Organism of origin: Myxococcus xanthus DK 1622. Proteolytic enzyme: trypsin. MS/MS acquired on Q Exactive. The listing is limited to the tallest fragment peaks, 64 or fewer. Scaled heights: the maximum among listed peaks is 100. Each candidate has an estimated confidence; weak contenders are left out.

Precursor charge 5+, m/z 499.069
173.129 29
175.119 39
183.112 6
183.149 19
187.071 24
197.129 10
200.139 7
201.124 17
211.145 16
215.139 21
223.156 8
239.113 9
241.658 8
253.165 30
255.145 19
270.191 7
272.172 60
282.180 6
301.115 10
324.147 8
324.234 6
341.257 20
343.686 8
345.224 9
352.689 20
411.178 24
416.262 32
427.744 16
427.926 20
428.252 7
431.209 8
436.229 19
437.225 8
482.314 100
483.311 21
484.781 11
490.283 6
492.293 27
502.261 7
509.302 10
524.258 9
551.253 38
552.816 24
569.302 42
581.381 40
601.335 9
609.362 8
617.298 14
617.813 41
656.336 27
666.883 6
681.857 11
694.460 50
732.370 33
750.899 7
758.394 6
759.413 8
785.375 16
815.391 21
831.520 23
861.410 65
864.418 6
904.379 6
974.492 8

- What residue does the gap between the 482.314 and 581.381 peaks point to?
  The spacing of 99.067 matches valine (V), whose residue mass is 99.068.

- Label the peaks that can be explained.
  173.129	internal LS-CO
175.119	y1+
183.112	internal LS-H2O
183.149	internal PL-CO
187.071	internal GE
197.129	internal VP
201.124	internal LS
211.145	internal PL
241.658	y4++
253.165	b2-NH3+
255.145	y2-NH3+
270.191	b2+
272.172	y2+
301.115	internal GEN
324.147	internal WH
411.178	internal SWH
416.262	y7++
431.209	b7++
482.314	y4+
509.302	y8++
524.258	internal LSWH
552.816	y9++
569.302	b5+
581.381	y5+
609.362	y10++
694.460	y6+
732.370	b6+
750.899	y13-NH3++
759.413	y13++
831.520	y7+
861.410	b7+
974.492	b8+

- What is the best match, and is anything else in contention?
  {"IRPDSYEIGENLSWHIVPLPR": "confident"}

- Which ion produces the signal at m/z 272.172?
  Ion: y2+. m/z: 272.172. Corresponds to the last 2 residues (PR), charge 1+.

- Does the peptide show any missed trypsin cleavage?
  There are none.